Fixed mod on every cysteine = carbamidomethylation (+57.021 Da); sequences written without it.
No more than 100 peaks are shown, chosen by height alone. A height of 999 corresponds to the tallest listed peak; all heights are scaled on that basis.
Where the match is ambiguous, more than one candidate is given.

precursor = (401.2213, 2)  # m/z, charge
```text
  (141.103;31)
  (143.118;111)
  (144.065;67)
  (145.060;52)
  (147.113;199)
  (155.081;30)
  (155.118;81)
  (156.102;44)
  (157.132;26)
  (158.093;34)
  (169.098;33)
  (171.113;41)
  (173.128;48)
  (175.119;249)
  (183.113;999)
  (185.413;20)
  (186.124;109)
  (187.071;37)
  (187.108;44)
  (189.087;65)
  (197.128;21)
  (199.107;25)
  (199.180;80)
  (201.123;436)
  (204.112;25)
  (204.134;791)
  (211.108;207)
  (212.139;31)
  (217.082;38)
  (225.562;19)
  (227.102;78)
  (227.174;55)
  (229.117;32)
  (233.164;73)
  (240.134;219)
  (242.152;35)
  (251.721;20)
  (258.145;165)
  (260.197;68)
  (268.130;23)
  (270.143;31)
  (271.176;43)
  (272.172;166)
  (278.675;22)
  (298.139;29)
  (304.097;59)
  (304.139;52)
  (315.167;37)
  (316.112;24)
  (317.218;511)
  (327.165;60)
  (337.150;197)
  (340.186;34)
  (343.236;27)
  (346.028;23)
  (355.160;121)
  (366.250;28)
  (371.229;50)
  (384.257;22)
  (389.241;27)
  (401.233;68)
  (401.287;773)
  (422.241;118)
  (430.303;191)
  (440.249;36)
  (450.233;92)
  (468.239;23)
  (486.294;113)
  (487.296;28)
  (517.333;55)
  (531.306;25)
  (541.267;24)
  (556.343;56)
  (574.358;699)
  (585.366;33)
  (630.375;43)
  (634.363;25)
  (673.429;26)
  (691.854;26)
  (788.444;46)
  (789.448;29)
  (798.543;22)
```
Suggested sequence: DTVPELK
Match probability: 0.90
Mass error: +0.1 ppm
Explained intensity: 7%
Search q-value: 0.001
Protein's organism: Bos taurus
Precursor neutral mass: 800.428 Da
Labelled peaks:
- 147.113: y1+
- 260.197: y2+
- 389.241: y3+
- 486.294: y4+
- 585.366: y5+
- 217.082: b2+
- 371.229: y3-H2O+
- 298.139: b3-H2O+
- 189.087: a2+
- 487.296: y4+ 13C
Probable second peptide in the scan: EVGSIIGK [z=2] - y2+ 204.134, b2+ 229.117, y3+ 317.218, y4+ 430.303, y5+ 517.333, y6+ 574.358, y7+ 673.429

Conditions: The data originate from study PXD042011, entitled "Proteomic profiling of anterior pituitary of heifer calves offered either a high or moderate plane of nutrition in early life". The material is from Bos taurus. Sample details: material: anterior pituitary; time: 21 weeks of age. Digestion protease: trypsin. Instrument used: Q Exactive HF. Fragmentation used: HCD.